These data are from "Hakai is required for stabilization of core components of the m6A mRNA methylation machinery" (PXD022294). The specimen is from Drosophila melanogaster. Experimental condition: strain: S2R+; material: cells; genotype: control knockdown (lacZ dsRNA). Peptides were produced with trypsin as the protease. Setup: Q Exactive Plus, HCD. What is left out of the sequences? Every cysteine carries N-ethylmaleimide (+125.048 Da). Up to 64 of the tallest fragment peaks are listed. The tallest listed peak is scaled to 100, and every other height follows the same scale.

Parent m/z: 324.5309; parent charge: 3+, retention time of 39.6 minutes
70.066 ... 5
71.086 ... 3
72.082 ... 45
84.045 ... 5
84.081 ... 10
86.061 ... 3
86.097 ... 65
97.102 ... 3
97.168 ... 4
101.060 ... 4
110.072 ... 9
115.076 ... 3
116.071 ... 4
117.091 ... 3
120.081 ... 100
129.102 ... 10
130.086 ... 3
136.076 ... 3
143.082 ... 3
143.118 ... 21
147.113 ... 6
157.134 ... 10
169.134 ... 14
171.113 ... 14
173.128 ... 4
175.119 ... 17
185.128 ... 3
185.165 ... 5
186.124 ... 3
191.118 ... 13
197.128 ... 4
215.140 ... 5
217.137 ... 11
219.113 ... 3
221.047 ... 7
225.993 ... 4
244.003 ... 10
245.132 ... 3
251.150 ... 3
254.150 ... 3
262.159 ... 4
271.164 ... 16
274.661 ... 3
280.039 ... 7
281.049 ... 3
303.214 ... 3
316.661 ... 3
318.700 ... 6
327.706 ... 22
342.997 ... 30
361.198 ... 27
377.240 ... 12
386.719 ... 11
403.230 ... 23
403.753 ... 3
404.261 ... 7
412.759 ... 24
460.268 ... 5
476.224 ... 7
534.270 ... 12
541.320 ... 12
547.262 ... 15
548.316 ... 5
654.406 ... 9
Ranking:
* FAVLHTKR (0.99)
Chemical formula: C45H74N14O10; Theoretical neutral mass: 970.5712 Da; Error: -0.4 ppm; Matched intensity: 58%; Precursor neutral mass: 970.571 Da; Order not fixed by the main ion series: none
Annotated peaks: imm F (120.081), imm L/I (86.097), imm V (72.082), y7++ (412.759), y5++ (327.706), int. AV-CO (143.118), y1+ (175.119), y4++ (271.164), int. AV (171.113), a2+ (191.118), y6++ (377.240), y4+ (541.320), imm K-NH3 (84.081), y5+ (654.406), imm H (110.072), y3+ (404.261), y5-H2O++ (318.700), y4-H2O++ (262.159), b2+ (219.113), y7-H2O++ (403.753), y2+ (303.214), int. LH (251.150)